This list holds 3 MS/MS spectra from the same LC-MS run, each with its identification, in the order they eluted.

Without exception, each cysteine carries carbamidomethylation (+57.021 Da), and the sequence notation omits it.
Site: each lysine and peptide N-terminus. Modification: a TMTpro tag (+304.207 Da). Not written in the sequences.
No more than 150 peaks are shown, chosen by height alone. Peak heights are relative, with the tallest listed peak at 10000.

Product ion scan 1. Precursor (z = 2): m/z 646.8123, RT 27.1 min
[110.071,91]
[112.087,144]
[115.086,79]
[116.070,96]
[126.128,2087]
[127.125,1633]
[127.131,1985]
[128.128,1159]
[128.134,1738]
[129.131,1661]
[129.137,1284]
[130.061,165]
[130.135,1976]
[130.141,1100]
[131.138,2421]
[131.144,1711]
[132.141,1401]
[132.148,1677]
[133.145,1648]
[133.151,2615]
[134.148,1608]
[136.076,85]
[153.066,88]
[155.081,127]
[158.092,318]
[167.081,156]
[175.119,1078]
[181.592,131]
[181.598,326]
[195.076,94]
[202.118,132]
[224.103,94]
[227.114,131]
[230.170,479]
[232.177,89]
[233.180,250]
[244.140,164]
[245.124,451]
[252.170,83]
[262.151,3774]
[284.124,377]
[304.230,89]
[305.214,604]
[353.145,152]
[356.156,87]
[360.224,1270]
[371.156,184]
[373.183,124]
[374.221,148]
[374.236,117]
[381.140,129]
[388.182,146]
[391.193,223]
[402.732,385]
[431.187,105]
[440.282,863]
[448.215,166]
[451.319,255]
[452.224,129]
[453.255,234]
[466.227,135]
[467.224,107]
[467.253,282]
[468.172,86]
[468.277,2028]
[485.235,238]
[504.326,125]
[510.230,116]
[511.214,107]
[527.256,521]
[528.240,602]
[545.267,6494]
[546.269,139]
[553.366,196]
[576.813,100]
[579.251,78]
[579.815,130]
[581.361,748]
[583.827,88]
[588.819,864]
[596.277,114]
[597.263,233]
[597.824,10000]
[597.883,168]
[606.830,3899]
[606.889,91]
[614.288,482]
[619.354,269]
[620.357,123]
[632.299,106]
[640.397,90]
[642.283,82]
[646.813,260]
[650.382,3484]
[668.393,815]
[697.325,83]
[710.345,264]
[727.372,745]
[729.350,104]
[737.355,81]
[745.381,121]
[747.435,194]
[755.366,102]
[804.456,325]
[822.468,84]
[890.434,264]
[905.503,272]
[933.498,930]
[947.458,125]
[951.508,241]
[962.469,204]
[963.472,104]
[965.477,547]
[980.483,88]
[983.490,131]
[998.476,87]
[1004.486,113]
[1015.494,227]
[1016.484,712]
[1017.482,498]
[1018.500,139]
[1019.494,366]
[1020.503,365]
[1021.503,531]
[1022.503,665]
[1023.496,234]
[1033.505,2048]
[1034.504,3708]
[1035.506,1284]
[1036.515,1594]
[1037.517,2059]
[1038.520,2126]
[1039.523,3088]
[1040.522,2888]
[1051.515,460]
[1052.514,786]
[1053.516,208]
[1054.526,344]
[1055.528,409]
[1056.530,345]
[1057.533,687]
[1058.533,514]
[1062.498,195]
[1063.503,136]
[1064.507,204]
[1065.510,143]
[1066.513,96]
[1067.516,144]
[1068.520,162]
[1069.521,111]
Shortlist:
1. YLS(+79.97)PGESR, 99%
Peak annotations: [(597.824, "p-H3PO4++"), (545.267, "y5+"), (262.151, "y2+"), (650.382, "b3-H3PO4+"), (133.151, "tag reporter"), (131.138, "tag reporter"), (126.128, "tag reporter"), (468.277, "b1+"), (127.131, "tag reporter"), (130.135, "tag reporter"), (128.134, "tag reporter"), (131.144, "tag reporter"), (132.148, "tag reporter"), (129.131, "tag reporter"), (133.145, "tag reporter"), (127.125, "tag reporter"), (134.148, "tag reporter"), (132.141, "tag reporter"), (129.137, "tag reporter"), (128.128, "tag reporter"), (130.141, "tag reporter"), (175.119, "y1+"), (933.498, "b6-H3PO4+"), (440.282, "a1+"), (581.361, "b2+"), (727.372, "y7-H3PO4+"), (305.214, "intact tag"), (528.240, "y5-NH3+"), (527.256, "y5-H2O+"), (614.288, "y6-H3PO4+"), (245.124, "y2-NH3+"), (284.124, "internal PGE"), (804.456, "b5-H3PO4+"), (158.092, "y1-NH3+"), (646.813, "p++"), (391.193, "y3+"), (553.366, "a2+"), (747.435, "b4-H3PO4+"), (371.156, "internal PGES"), (448.215, "y4+"), (244.140, "y2-H2O+"), (112.087, "imm R-NH3"), (546.269, "y5+ isotope"), (155.081, "internal PG"), (373.183, "y3-H2O+"), (431.187, "y4-NH3+"), (136.076, "imm Y")]

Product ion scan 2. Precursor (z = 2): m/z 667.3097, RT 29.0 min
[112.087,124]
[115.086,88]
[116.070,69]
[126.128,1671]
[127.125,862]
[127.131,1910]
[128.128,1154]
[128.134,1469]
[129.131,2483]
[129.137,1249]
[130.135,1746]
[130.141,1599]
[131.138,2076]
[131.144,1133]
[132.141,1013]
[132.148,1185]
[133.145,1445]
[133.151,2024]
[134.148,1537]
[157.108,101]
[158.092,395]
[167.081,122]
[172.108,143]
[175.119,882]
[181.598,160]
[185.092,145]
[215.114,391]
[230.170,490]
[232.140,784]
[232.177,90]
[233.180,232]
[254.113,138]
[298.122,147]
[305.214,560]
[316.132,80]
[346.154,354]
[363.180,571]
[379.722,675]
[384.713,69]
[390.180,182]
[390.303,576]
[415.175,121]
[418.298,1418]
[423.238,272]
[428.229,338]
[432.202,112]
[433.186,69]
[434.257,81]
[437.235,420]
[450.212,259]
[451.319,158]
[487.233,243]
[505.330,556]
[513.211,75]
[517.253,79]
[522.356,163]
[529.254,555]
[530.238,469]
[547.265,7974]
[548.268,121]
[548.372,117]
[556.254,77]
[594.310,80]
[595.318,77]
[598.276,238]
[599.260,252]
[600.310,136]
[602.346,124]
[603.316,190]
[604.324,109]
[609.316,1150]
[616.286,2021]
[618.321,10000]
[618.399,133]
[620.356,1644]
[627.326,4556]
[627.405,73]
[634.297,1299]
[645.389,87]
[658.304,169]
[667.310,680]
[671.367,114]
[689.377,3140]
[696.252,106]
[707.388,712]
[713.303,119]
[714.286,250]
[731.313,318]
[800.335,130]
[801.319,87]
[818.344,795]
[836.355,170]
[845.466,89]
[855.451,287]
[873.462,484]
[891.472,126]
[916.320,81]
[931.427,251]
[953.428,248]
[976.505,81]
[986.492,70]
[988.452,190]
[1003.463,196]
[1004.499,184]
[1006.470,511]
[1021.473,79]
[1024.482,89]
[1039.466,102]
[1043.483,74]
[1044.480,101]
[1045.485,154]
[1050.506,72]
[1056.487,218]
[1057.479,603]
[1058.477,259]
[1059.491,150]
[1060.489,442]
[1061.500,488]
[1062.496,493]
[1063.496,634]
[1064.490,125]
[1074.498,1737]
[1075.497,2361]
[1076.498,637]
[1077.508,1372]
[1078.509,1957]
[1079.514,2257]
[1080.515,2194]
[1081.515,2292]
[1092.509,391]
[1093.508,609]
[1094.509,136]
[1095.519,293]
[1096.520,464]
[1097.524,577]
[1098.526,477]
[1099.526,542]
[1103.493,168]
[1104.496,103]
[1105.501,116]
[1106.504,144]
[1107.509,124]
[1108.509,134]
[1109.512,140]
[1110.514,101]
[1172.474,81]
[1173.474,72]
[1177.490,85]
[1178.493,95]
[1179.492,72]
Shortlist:
1. LSDS(+79.97)PSMGR, 99%
Peak annotations: [(618.321, "p-H3PO4++"), (547.265, "y5+"), (689.377, "b4-H3PO4+"), (129.131, "tag reporter"), (131.138, "tag reporter"), (133.151, "tag reporter"), (616.286, "y6-H3PO4+"), (127.131, "tag reporter"), (130.135, "tag reporter"), (126.128, "tag reporter"), (620.356, "b3+"), (130.141, "tag reporter"), (134.148, "tag reporter"), (128.134, "tag reporter"), (133.145, "tag reporter"), (418.298, "b1+"), (129.137, "tag reporter"), (132.148, "tag reporter"), (128.128, "tag reporter"), (131.144, "tag reporter"), (132.141, "tag reporter"), (175.119, "y1+"), (127.125, "tag reporter"), (818.344, "y8-H3PO4+"), (232.140, "y2+"), (667.310, "p++"), (390.303, "a1+"), (363.180, "y3+"), (305.214, "intact tag"), (505.330, "b2+"), (529.254, "y5-H2O+"), (873.462, "b6-H3PO4+"), (530.238, "y5-NH3+"), (158.092, "y1-NH3+"), (215.114, "y2-NH3+"), (346.154, "y3-NH3+"), (731.313, "y7-H3PO4+"), (450.212, "y4+"), (953.428, "b6-H2O+"), (1004.499, "b7-H3PO4+"), (658.304, "p-H2O++"), (298.122, "internal PSM-H2O"), (185.092, "internal PS"), (112.087, "imm R-NH3"), (602.346, "b3-H2O+"), (167.081, "internal PS-H2O"), (548.268, "y5+ isotope"), (432.202, "y4-H2O+"), (696.252, "y6-H2O+"), (157.108, "y1-H2O+"), (916.320, "y8+"), (316.132, "internal PSM"), (433.186, "y4-NH3+")]

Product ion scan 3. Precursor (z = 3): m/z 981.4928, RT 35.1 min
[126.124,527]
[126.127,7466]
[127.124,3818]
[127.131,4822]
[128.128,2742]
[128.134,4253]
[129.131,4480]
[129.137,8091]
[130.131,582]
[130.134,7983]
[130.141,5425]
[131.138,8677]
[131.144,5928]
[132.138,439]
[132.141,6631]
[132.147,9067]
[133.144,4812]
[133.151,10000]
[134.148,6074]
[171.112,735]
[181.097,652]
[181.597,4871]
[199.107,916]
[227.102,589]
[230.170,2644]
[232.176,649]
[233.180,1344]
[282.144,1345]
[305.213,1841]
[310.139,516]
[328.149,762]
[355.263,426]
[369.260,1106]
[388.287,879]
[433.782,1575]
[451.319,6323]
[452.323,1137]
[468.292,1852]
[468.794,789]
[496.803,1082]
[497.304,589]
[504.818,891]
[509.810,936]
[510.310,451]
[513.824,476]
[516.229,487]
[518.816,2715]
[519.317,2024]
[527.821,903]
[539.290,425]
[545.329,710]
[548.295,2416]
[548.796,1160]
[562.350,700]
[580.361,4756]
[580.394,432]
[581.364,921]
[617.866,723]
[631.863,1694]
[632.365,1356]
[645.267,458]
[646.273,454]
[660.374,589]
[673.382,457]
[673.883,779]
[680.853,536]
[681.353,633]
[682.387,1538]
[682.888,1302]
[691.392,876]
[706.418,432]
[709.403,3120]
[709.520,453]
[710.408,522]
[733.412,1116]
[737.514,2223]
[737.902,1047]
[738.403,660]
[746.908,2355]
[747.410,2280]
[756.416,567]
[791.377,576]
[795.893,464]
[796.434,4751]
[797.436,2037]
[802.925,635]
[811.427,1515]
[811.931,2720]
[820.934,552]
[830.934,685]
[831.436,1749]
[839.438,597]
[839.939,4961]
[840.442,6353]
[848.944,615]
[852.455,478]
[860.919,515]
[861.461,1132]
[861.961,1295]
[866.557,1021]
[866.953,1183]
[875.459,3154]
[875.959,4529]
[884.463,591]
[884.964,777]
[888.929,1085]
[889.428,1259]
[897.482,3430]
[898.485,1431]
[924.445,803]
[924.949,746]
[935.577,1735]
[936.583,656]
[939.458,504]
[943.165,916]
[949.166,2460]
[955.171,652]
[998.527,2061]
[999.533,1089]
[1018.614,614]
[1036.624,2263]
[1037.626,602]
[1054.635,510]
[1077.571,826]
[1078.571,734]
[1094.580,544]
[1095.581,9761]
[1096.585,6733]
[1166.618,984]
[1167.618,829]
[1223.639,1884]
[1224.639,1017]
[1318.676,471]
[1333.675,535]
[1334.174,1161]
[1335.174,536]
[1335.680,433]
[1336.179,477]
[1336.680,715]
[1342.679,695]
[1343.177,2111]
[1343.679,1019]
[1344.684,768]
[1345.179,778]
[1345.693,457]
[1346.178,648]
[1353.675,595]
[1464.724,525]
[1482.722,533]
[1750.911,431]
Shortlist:
1. KES(+79.97)TPETEEGAPTTSEEK, 95%
Peak annotations: [(133.151, "tag reporter"), (1095.581, "y7+"), (132.147, "tag reporter"), (131.138, "tag reporter"), (129.137, "tag reporter"), (130.134, "tag reporter"), (126.127, "tag reporter"), (1096.585, "y7+ isotope"), (132.141, "tag reporter"), (840.442, "b10-H3PO4++ isotope"), (451.319, "y1+"), (134.148, "tag reporter"), (131.144, "tag reporter"), (130.141, "tag reporter"), (839.939, "b10-H3PO4++"), (127.131, "tag reporter"), (133.144, "tag reporter"), (580.361, "y2+"), (796.434, "y4+"), (875.959, "b11-H3PO4++ isotope"), (129.131, "tag reporter"), (128.134, "tag reporter"), (127.124, "tag reporter"), (897.482, "y5+"), (875.459, "b11-H3PO4++"), (709.403, "y3+"), (128.128, "tag reporter"), (811.931, "b9-H3PO4++ isotope"), (518.816, "b4-H3PO4++"), (548.295, "y7++"), (746.908, "b8-H3PO4++"), (747.410, "b8-H3PO4++ isotope"), (1036.624, "b4-H3PO4+"), (737.514, "b1+"), (998.527, "y6+"), (797.436, "y4+ isotope"), (519.317, "b4-H3PO4++ isotope"), (1223.639, "y9+"), (468.292, "b3-H3PO4++"), (305.213, "intact tag"), (935.577, "b3-H3PO4+"), (631.863, "b6-H3PO4++"), (433.782, "b2++"), (682.387, "b7-H3PO4++"), (811.427, "b9-H3PO4++"), (898.485, "y5+ isotope"), (632.365, "b6-H3PO4++ isotope"), (682.888, "b7-H3PO4++ isotope"), (889.428, "b10++ isotope"), (548.796, "y7++ isotope"), (452.323, "y1+ isotope"), (369.260, "b1++"), (999.533, "y6+ isotope"), (888.929, "b10++"), (866.557, "b2+"), (1343.679, "b6-H2O+ isotope"), (1224.639, "y9+ isotope"), (1166.618, "y8+"), (581.364, "y2+ isotope"), (199.107, "internal TP"), (691.392, "y3-H2O+"), (1167.618, "y8+ isotope"), (1077.571, "y7-H2O+"), (924.445, "b11++"), (468.794, "b3-H3PO4++ isotope"), (1344.684, "b6-H2O+ 2nd isotope"), (328.149, "internal TPE"), (924.949, "b11++ isotope"), (171.112, "internal TP-CO"), (1078.571, "y7-H2O+ isotope"), (562.350, "y2-H2O+"), (1342.679, "b6-H2O+"), (936.583, "b3-H3PO4+ isotope"), (181.097, "internal TP-H2O"), (681.353, "b6++ isotope"), (1037.626, "b4-H3PO4+ isotope"), (227.102, "internal PE"), (130.131, "tag reporter"), (680.853, "b6++"), (126.124, "tag reporter"), (710.408, "y3+ isotope"), (310.139, "internal TPE-H2O"), (516.229, "internal PTTSE"), (795.893, "b8++"), (645.267, "internal PTTSEE"), (1345.693, "b6-H2O+ 3rd isotope"), (709.520, "a1+"), (132.138, "tag reporter"), (539.290, "y7-H2O++")]

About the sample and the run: Biological source: Mus musculus. The protease used was trypsin. Fragmentation | HCD.